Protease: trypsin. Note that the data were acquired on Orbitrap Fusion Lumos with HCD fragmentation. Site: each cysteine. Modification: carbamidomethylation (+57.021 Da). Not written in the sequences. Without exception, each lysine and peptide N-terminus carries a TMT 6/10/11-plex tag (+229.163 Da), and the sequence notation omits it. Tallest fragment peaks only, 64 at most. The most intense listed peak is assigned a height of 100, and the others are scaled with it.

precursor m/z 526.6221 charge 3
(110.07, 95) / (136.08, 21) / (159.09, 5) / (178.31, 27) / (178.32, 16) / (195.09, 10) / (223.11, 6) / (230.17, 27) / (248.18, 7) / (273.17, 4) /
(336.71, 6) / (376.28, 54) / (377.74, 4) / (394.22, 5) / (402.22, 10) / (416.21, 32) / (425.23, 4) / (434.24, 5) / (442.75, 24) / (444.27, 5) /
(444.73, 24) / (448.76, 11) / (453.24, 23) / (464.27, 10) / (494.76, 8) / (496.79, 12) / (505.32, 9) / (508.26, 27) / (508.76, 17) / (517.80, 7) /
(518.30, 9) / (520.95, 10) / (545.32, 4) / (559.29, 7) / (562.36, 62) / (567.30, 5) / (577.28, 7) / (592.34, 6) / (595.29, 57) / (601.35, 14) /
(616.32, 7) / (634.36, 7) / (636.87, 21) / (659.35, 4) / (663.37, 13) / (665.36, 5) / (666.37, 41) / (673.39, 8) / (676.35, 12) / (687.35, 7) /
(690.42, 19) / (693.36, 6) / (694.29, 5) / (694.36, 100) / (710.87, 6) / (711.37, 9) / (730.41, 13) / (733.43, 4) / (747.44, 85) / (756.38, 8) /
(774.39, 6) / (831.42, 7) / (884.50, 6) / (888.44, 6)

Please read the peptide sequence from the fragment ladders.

Precursor record: m/z 526.6221 | charge 3+ | neutral mass 1576.844 Da.

Series: y; read from: C-terminus; start: water plus a proton (19.018):
y1 376.28: +357.26 = K(+229.16)
y2 562.36: +186.08 = W
y3 690.42: +128.06 = Q
y4 747.44: +57.02 = G
y5 884.50: +137.06 = H
From the end of the y ladder to the whole peptide (MH+): 693.35 = a gap that this step does not resolve

b ions, from the N-terminus, starting at a proton (1.007):
b2 508.26: +507.25 = a gap that could be D + Y, or F + M, or M + M(+15.99), after taking off the terminal +229.16
b3 595.29: +87.03 = S
b4 694.36: +99.07 = V
b5 831.42: +137.06 = H
b6 888.44: +57.02 = G
Going from the last b ion to the whole peptide (MH+ minus water): 671.40 = a gap that this step does not resolve

That gives <gap 507.25>SVHGQWK; these steps do not settle the rest.

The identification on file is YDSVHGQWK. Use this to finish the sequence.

507.25 Da is [TMT6plex]-YD, whose residues add up to 507.253.
Its calculated mass is 1576.840 Da, and the precursor gives 1576.844.

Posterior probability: 99%
Explained peaks:
110.07	imm. H
136.08	imm. Y
159.09	imm. W
195.09	int HG
230.17	whole tag
273.17	y2-NH3++
376.28	y1
416.21	b5++
434.24	y5-NH3++
442.75	y5++
444.73	b6++
508.26	b2
508.76	b7++
520.95	prec-NH3+++
562.36	y2
567.30	a3
577.28	b3-H2O
595.29	b3
666.37	a4
673.39	y3-NH3
676.35	b4-H2O
690.42	y3
694.36	b4
730.41	y4-NH3
747.44	y4
831.42	b5
884.50	y5
888.44	b6